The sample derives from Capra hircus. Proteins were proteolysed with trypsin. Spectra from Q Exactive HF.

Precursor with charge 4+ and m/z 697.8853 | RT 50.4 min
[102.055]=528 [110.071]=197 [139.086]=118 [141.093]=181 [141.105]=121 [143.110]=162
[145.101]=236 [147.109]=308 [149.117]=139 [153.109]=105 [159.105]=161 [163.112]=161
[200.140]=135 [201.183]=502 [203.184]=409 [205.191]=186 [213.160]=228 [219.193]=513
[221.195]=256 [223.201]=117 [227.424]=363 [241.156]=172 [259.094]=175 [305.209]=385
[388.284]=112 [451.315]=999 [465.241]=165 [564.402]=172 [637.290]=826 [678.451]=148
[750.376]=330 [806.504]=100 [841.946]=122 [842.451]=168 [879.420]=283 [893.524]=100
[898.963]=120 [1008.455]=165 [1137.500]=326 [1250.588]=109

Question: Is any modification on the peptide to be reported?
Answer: Reportable modification: yes; an iTRAQ 8-plex tag on the N-terminus, carbamidomethylation on C1, an iTRAQ 8-plex tag on K9 and an iTRAQ 8-plex tag on K16.

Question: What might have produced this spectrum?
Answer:
  (itraq8)-C(cam)GDLEEELK(itraq8)NVTNNLK(itraq8) - 99%

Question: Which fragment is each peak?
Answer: 451.315: y1 | 564.402: y2 | 678.451: y3 | 893.524: y5 | 465.241: b1 | 637.290: b3 | 750.376: b4 | 879.420: b5 | 1008.455: b6 | 1137.500: b7 | 1250.588: b8 | 841.946: b9^2 | 898.963: b10^2 | 102.055: imm(E) | 305.209: whole tag | 842.451: b9^2 iso1

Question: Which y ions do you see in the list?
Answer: y1, y2, y3 and y5.

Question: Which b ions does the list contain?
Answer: b1, b3, b4, b5, b6, b7, b8, b9 and b10.